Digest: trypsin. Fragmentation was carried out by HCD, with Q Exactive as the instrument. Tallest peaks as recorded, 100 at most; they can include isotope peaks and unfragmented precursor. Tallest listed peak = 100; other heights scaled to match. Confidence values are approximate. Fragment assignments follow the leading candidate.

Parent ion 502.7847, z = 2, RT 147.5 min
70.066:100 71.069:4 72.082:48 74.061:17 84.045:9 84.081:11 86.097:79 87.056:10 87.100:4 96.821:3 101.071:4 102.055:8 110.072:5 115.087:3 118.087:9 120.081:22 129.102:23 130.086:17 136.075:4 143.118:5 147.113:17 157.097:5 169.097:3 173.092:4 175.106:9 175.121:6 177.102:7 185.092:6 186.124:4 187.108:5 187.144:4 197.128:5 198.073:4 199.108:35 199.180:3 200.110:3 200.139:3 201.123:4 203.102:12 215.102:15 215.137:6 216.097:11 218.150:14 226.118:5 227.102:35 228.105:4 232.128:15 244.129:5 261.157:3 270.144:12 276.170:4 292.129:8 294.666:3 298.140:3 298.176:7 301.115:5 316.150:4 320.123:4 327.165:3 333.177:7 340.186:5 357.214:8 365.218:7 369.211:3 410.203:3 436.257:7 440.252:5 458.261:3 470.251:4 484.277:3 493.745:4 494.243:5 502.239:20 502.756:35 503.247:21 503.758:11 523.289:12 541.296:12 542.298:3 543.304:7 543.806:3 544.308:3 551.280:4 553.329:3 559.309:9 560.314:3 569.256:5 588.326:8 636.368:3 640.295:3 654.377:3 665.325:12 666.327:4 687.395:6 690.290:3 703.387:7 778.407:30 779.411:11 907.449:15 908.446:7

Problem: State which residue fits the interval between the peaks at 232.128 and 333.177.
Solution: Gap 101.049: threonine (T), residue mass 101.048.

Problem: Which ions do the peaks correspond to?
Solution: 118.087 y1, 232.128 y2, 333.177 y3, 588.326 y6, 203.102 b2, 559.309 b6, 215.102 y2-NH3, 316.150 y3-NH3, 185.092 b2-H2O, 298.176 b3-H2O, 541.296 b6-H2O, 654.377 b7-H2O, 74.061 a1, 175.106 a2, 226.118 internal TAA-H2O, 244.129 internal TAA, 357.214 internal LTAA, 72.082 immonium V, 86.097 immonium L/I, 87.056 immonium N, 87.100 immonium L/I isotope, 542.298 b6-H2O isotope, 560.314 b6 isotope

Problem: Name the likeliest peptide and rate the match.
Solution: TTLTAAITNV
ID confidence: high

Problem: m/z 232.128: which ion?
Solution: m/z 232.128 is labelled y2, which refers to the last 2 residues (NV), charge 1+.

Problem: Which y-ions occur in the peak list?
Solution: y1, y2, y3 and y6.